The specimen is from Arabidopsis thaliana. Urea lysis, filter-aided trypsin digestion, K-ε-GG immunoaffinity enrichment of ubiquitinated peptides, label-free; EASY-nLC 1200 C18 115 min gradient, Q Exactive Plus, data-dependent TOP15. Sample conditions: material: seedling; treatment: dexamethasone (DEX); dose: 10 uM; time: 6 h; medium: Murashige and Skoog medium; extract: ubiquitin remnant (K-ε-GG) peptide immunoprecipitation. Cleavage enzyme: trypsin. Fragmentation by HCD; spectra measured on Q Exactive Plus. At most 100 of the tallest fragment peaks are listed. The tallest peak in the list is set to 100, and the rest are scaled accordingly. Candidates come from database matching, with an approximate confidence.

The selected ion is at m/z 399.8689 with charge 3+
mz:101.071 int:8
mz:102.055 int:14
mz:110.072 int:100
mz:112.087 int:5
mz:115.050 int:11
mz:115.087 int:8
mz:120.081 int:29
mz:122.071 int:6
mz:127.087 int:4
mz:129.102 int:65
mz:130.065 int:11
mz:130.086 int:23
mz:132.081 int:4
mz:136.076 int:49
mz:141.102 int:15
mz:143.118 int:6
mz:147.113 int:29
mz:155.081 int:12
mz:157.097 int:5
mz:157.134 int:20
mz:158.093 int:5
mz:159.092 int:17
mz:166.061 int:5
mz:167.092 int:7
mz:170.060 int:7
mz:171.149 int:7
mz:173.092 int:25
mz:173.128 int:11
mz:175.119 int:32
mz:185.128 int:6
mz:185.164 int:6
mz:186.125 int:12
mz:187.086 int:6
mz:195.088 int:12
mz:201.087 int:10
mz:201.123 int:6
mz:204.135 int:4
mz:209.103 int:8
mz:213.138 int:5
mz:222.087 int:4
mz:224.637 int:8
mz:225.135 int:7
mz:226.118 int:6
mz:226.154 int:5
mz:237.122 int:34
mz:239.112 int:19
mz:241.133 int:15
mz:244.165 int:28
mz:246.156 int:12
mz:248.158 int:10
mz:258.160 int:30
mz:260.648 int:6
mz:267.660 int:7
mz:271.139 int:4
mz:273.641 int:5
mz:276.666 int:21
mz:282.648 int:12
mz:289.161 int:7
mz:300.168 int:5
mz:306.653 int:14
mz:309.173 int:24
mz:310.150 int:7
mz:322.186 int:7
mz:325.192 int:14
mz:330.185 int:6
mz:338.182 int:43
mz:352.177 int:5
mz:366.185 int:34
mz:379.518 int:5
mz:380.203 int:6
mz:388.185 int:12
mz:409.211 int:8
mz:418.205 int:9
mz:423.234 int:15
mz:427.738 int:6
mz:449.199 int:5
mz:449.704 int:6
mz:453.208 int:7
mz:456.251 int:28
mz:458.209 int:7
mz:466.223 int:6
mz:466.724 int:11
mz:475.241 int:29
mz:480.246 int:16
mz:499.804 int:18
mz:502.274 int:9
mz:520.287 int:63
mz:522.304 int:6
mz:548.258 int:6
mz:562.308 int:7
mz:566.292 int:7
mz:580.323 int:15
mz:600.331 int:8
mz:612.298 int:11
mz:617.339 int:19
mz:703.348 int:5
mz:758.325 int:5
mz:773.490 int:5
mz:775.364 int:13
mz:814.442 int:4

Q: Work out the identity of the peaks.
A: 175.119 y1 +R | 289.161 y2 +N | 475.241 y3 +W | 612.298 y4 +H | 306.653 y4++ | 775.364 y5 +Y | 388.185 y5++ | 480.246 y7++ +AI | 366.185 y8+++ +H | 239.112 b2 +TH | 310.150 b3 +A | 423.234 b4 +I | 158.093 y1-NH3 | 458.209 y3-NH3 | 322.186 HAI internal | 110.072 imm H | 112.087 imm R-NH3 | 136.076 imm Y | 159.092 imm W

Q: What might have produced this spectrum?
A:
1. THAIYHWNR | very strong, 99%